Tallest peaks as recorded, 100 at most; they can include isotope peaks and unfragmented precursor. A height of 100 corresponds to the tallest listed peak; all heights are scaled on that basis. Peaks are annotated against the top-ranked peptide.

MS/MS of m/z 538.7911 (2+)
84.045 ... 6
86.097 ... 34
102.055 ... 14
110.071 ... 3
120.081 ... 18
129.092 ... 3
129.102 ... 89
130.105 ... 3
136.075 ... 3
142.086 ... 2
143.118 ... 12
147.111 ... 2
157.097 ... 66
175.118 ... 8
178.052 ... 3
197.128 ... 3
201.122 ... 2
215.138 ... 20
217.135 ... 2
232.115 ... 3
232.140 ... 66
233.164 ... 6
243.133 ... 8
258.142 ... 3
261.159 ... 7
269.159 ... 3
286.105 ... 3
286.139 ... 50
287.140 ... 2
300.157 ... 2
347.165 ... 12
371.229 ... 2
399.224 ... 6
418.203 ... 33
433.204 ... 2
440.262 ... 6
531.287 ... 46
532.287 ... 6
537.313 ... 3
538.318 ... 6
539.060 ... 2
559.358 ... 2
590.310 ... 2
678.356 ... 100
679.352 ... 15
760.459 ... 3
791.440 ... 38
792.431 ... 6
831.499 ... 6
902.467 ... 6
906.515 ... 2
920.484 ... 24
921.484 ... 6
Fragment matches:
| m/z | ion |
|---|---|
| 175.118 | y1 +R |
| 232.140 | y2 +G |
| 347.165 | y3 +D |
| 418.203 | y4 +A |
| 531.287 | y5 +L |
| 678.356 | y6 +F |
| 791.440 | y7 +I |
| 920.484 | y8 +E |
| 157.097 | b2 +GV |
| 286.139 | b3 +E |
| 399.224 | b4 +I |
| 902.467 | b9 |
| 129.102 | a2 |
| 258.142 | a3 |
| 371.229 | a4 |
| 215.138 | internal-EI-CO |
| 233.164 | internal-IF-CO |
| 243.133 | internal-EI |
| 261.159 | internal-IF |
| 300.157 | internal-LAD |
| 84.045 | imm(E-H2O) |
| 86.097 | imm(L/I) |
| 102.055 | imm(E) |
| 120.081 | imm(F) |
| 130.105 | a2 isotope |
| 287.140 | b3 isotope |
| 532.287 | y5 isotope |
| 921.484 | y8 isotope |
Leading candidate: GVEIFLADGR, probability 0.99
Modified residues: none
Monoisotopic mass: 1075.5662 Da
Error: +1.3 ppm
Matched intensity: 87%
Bonds covered: 8 of 9
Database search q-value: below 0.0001

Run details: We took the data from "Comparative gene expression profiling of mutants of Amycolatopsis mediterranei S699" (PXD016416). Species of origin: Amycolatopsis mediterranei S699. Sample conditions: material: cells. Proteolysis: trypsin. Instrument | Q Exactive.